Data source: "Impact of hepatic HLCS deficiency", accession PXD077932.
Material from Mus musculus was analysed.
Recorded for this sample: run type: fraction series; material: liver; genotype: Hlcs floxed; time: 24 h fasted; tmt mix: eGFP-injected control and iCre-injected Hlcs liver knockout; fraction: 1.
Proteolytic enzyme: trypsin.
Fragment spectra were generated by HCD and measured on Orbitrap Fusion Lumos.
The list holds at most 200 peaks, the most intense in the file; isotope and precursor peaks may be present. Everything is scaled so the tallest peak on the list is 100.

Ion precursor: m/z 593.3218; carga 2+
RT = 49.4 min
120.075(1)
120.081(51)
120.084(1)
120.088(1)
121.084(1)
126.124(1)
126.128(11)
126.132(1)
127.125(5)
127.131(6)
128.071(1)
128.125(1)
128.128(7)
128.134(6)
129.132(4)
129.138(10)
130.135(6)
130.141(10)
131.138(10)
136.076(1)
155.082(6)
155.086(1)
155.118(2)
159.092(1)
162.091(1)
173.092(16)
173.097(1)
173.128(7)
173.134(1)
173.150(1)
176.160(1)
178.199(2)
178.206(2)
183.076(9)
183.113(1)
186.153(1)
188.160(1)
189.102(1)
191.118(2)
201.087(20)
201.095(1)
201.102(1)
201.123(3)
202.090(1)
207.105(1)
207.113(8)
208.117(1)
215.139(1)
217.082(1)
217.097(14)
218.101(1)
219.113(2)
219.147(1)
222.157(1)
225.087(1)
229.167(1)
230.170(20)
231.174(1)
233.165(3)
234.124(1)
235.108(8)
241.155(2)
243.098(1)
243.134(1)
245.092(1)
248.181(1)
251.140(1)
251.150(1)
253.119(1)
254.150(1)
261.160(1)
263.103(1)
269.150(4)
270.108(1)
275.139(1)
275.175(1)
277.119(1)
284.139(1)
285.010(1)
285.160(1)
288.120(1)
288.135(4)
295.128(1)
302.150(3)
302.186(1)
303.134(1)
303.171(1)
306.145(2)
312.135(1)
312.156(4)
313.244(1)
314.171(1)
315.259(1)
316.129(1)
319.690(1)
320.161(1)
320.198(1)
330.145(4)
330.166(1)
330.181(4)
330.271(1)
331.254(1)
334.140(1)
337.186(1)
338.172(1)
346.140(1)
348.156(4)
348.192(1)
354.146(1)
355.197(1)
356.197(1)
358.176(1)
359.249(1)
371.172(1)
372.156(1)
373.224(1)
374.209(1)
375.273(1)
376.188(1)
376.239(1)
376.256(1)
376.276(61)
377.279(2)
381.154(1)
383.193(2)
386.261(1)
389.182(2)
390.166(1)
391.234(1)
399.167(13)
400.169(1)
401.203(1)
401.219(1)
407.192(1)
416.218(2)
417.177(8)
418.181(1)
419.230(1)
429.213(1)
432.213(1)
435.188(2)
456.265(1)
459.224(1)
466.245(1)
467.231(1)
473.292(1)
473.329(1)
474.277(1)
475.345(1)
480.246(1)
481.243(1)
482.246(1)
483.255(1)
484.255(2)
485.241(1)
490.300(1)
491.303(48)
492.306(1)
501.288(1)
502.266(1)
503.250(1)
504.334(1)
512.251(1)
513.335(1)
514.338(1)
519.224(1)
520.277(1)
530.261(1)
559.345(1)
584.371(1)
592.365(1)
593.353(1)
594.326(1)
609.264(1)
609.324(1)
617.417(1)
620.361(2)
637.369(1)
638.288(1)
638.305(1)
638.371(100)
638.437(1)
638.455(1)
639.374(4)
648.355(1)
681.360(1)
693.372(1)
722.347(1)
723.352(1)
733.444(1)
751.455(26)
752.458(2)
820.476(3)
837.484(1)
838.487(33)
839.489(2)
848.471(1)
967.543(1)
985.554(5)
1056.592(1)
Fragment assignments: imm F (120.081), imm F M+1 (121.084), reporter (126.124), reporter (126.128), reporter (126.132), reporter (127.125), reporter (127.131), reporter (128.125), reporter (128.128), reporter (128.134), reporter (129.132), reporter (129.138), reporter (130.135), reporter (130.141), reporter (131.138), a_2 (173.092), internal SL-CO (173.128), b_2-H2O (183.076), internal SL-H2O (183.113), internal AF-CO (191.118), b_2 (201.087), internal SL (201.123), internal FS-CO (207.113), internal FS-CO M+1 (208.117), internal FS-H2O (217.097), internal FS-H2O M+1 (218.101), internal AF (219.113), cleaved tag (230.170), cleaved tag M+1 (231.174), internal LF-CO (233.165), internal FS (235.108), internal LF (261.160), internal FD (263.103), internal AFS-H2O (288.135), internal AFS (306.145), a_3 (320.161), b_3-H2O (330.145), internal FSL-H2O (330.181), b_3 (348.156), internal FSL (348.192), y_1-NH3 (359.249), internal LFD (376.188), y_1 (376.276), y_1 M+1 (377.279), a_4 (407.192), b_4-H2O (417.177), b_4-H2O M+1 (418.181), internal AFSL (419.230), b_4 (435.188), y_2-H2O (473.292), y_2-NH3 (474.277), y_2 (491.303), y_2 M+1 (492.306), b_5-H2O (530.261), y_3-H2O (620.361), y_3 (638.371), y_3 M+1 (639.374), y_4-H2O (733.444), y_4 (751.455), y_4 M+1 (752.458), y_5-H2O (820.476), y_5 (838.487), y_5 M+1 (839.489), y_6-H2O (967.543), y_6 (985.554), y_7 (1056.592)
Sequence: EAFSLFDK[TMT6plex]
Chance of being right: 99%
Molecular formula: C53[13C]4H85N10[15N]O16 | Precursor mass error: +0.9 ppm | Explained intensity: 84% | Backbone bonds with an ion: 7 of 7 | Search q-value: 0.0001 | Precursor neutral mass: 1184.629 Da | Residues the ladder does not order: none